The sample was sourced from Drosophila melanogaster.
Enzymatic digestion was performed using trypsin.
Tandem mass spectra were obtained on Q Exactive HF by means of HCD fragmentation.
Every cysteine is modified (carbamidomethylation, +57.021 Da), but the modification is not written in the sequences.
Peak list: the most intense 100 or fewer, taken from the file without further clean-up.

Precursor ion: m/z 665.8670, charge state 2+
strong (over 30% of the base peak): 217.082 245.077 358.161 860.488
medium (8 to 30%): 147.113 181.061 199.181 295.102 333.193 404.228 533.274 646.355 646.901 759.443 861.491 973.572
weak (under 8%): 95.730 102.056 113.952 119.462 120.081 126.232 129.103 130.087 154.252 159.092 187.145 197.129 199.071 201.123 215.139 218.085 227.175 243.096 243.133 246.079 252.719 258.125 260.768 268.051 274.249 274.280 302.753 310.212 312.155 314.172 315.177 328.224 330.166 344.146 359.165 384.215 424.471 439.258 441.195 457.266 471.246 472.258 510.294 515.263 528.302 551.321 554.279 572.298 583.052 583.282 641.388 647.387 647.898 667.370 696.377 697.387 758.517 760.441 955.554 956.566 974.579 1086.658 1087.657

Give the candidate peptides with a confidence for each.
DELLTLLEAWK
Chance of being right: 99%

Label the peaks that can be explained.
147.113 = y1+ | 333.193 = y2+ | 404.228 = y3+ | 533.274 = y4+ | 646.355 = y5+ | 759.443 = y6+ | 860.488 = y7+ | 973.572 = y8+ | 1086.658 = y9+ | 245.077 = b2+ | 358.161 = b3+ | 471.246 = b4+ | 572.298 = b5+ | 129.103 = y1-H2O+ | 130.087 = y1-NH3+ | 515.263 = y4-H2O+ | 955.554 = y8-H2O+ | 554.279 = b5-H2O+ | 217.082 = a2+ | 330.166 = a3+ | 187.145 = internal LT-CO | 197.129 = internal LT-H2O | 199.181 = internal LL-CO | 215.139 = internal LT | 227.175 = internal LL | 243.133 = internal EL | 258.125 = internal AW | 310.212 = internal LLT-H2O | 314.172 = internal LEA | 328.224 = internal LLT | 457.266 = internal ELLT | 102.056 = imm(E) | 159.092 = imm(W) | 218.085 = a2+ isotope | 246.079 = b2+ isotope | 315.177 = internal LEA isotope | 359.165 = b3+ isotope | 760.441 = y6+ isotope | 861.491 = y7+ isotope | 974.579 = y8+ isotope | 1087.657 = y9+ isotope

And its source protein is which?
EG:34F3.10 protein (EG:34F3.10, Q9XZT0), residues 137 to 147.

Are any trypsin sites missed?
No.

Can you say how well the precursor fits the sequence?
Error in ppm: +1.1 (calculated m/z 665.8663).